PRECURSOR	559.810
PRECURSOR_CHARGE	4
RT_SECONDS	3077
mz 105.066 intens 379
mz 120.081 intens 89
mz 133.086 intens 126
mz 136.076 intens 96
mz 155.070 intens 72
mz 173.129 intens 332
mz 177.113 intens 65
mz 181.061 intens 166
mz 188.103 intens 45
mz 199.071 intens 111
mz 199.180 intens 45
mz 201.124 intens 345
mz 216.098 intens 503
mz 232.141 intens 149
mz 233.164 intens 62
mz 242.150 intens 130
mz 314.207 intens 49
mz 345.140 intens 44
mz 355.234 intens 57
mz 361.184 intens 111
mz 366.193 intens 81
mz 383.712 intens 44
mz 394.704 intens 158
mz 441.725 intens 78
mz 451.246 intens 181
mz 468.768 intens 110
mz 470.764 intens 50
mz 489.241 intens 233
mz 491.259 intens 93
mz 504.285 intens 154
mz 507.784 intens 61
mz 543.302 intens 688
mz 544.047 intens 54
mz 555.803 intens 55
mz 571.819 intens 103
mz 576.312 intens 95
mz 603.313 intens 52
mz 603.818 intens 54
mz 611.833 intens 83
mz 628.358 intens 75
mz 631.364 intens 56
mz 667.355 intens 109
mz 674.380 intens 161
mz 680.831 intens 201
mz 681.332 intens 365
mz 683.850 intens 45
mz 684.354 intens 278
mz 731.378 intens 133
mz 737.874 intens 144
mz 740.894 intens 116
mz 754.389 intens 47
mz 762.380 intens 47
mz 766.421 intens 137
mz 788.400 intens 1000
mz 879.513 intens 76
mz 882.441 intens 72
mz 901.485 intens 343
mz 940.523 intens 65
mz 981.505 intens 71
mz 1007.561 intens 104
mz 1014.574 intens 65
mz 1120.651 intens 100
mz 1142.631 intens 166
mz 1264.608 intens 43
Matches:
1. SQEGRPVQVIGALIGKQEGRN (very strong)
Formula: C94H162N32O31
Calculated monoisotopic mass: 2235.2084 Da
Backbone bonds with an ion: 11 of 20
Protein: COP9 signalosome complex subunit 6 (COPS6, Q7L5N1)
Protein positions: 60-80
Observed mass: 2235.211 Da
Explained peaks: y7 = 788.400, y10(2+) = 543.302, b2 = 216.098, y8 = 901.485, y8(2+) = 451.246, y11 = 1142.631, y19(3+) = 674.380, y7(2+) = 394.704, y6 = 731.378, internal-IGA = 242.150, b2-NH3 = 199.071, y11(2+) = 571.819, b11(2+) = 576.312, b9(2+) = 491.259, b12(2+) = 611.833, y6(2+) = 366.193, b8(2+) = 441.725, y12(2+) = 628.358, b8 = 882.441, b9 = 981.505, y9 = 1014.574, y9(2+) = 507.784, internal-IGAL = 355.234, y18(3+) = 631.364, b12-NH3(2+) 13C = 603.818, b12-NH3(2+) = 603.313, b7 = 754.389, a2 = 188.103, b3 = 345.140

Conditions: The sample under study is from Homo sapiens. Sample details: strain: Jurkat; extract: K-GG peptide immunoprecipitation; method: SILAC triple labelling (light/medium/heavy), basic reversed-phase fractionation; fraction: basic reversed-phase fraction 7. Fragmentation used: HCD.